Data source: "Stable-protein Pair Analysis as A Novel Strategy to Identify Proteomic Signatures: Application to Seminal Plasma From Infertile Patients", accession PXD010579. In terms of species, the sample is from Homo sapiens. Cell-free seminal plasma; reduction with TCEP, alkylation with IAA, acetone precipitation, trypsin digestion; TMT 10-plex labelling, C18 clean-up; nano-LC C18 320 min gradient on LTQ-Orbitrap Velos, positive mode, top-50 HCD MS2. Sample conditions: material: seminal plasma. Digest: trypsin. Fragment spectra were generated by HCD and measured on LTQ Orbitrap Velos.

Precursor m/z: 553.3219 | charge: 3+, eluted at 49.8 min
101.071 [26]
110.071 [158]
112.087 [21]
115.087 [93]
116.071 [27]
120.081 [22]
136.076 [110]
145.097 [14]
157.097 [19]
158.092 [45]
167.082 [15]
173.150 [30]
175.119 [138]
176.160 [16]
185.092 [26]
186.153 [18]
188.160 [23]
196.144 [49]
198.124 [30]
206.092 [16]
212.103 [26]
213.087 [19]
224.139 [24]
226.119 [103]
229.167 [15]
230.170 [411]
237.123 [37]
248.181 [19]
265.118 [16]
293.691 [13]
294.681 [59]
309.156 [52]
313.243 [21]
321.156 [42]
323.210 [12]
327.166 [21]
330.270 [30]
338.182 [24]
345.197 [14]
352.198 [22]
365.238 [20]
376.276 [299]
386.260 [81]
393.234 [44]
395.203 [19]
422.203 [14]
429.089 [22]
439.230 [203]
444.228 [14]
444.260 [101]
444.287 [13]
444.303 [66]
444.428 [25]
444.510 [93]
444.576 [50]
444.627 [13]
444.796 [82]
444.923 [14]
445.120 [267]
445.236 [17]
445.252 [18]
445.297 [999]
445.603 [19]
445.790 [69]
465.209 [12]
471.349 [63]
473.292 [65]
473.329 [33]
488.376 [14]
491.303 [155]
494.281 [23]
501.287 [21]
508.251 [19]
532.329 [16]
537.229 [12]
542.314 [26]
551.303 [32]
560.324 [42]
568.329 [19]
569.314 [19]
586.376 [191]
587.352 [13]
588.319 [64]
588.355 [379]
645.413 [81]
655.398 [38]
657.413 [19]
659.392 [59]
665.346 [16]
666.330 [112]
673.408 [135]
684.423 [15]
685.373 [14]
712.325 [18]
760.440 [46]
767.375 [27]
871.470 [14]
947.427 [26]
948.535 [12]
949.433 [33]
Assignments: 376.276 [y1+ +K[TMT6plex]], 491.303 [y2+ +D], 588.355 [y3+ +P], 294.681 [y3++], 659.392 [y4+ +A], 760.440 [y5+ +T], 471.349 [b2+ +LK[TMT6plex]], 586.376 [b3+ +D], 293.691 [b3++], 673.408 [b4+ +S], 473.292 [y2-H2O+], 871.470 [y6-NH3+], 655.398 [b4-H2O+], 645.413 [a4+], 309.156 [int PQT-H2O], 327.166 [int PQT], 542.314 [int K[TMT6plex]DS-H2O], 560.324 [int K[TMT6plex]DS], 101.071 [Q immonium], 230.170 [intact tag]
Peptide call: LK[TMT6plex]DSPQTAPDK[TMT6plex]
Confidence in the match: almost certain, 99%
PTMs: a TMT 6/10/11-plex tag on K2 and a TMT 6/10/11-plex tag on K11
Explained intensity: 34%
Bond coverage: 8 of 10
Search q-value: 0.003
Precursor neutral mass: 1656.944 Da
Residues whose order the peaks leave open: L1-K2, P5-Q6